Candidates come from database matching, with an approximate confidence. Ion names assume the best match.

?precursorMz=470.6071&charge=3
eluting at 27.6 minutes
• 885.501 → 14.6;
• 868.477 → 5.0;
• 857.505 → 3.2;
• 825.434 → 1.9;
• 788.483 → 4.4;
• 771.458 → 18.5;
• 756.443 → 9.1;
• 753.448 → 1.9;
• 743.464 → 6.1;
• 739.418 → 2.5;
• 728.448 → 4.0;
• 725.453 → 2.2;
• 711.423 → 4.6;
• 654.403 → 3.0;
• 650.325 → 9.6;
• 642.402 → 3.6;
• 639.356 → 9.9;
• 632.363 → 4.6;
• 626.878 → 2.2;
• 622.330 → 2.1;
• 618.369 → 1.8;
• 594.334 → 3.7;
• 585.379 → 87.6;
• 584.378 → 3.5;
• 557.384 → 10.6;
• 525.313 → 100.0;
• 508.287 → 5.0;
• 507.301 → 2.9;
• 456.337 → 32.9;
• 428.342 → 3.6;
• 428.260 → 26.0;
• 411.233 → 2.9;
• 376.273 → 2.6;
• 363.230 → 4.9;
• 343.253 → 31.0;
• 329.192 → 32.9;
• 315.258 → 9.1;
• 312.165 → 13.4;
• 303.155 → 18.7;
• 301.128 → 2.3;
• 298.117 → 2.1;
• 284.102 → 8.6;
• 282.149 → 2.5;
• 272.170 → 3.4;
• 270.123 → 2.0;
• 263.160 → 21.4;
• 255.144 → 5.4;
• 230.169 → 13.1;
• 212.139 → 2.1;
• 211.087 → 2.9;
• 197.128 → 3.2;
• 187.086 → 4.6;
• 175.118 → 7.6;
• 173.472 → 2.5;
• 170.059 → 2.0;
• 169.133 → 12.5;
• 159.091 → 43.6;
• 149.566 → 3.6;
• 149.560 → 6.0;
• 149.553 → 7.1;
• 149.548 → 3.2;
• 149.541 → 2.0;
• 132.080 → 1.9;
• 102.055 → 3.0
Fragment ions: y1 +R 175.118, y2 +P 272.170, y3 +G 329.192, y4 +V 428.260, y5 +P 525.313, y5++ 263.160, y6 +N 639.356, y7 +W 825.434, b1 +[+229.1629]-I 343.253, b2 +I 456.337, b3 +E 585.379, b4 +W 771.458, b5 +N 885.501, y2-NH3 255.144, y3-NH3 312.165, y4-NH3 411.233, y5-NH3 508.287, y6-NH3 622.330, b4-H2O 753.448, b5-NH3 868.477, a1 315.258, a2 428.342, a3 557.384, a4 743.464, a5 857.505, int. PV-CO 169.133, int. PV 197.128, int. WN 301.128, immonium E 102.055, immonium W 159.091, cleaved tag 230.169
Rank 1: [+229.1629]-IIEWNPVGPR
Probability: 99%
Monoisotopic mass: 1408.8030 Da; Protein match: Vesicular-fusion protein SEC18 (CTHT_0006660, G0RYH0); Order taken from the database: none

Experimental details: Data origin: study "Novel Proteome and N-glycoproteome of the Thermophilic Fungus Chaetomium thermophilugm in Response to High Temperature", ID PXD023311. The material is from Thermochaetoides thermophila. Peptides were produced with trypsin as the protease. Recorded with HCD fragmentation (instrument: Q Exactive Plus).